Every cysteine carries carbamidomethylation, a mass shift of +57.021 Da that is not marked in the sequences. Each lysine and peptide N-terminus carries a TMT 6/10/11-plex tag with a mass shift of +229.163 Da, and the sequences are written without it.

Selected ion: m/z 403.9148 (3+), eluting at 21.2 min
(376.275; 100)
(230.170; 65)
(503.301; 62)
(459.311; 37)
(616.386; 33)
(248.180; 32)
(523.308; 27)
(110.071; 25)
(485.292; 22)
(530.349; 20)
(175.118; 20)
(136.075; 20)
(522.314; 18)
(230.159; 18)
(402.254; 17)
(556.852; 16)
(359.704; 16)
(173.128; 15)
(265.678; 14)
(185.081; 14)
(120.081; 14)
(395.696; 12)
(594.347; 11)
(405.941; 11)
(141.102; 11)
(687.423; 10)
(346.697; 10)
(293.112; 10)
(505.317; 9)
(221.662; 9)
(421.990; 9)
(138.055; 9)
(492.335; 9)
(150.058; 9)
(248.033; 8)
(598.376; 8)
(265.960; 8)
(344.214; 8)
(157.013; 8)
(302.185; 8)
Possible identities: {"TATLAM(ox)K": "confident, 99%"}
Modifications: oxidation on M6 | Mass error: +1.8 ppm | Explained intensity: 53% | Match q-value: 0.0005 | Observed mass: 1208.723 Da
Labelled peaks: 230.170 -> intact tag | 376.275 -> y1+ | 402.254 -> b2+ | 459.311 -> y2-CH4SO+ | 485.292 -> b3-H2O+ | 503.301 -> b3+ | 523.308 -> y2+ | 530.349 -> y3-CH4SO+ | 594.347 -> y3+ | 598.376 -> b4-H2O+ | 616.386 -> b4+ | 687.423 -> b5+

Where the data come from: Material from Oceanidesulfovibrio marinus was analysed. The sample: run type: fraction series; strain: CS1; material: cells. The peptides come from proteins digested with trypsin. Instrument and fragmentation method: Q Exactive Plus, HCD.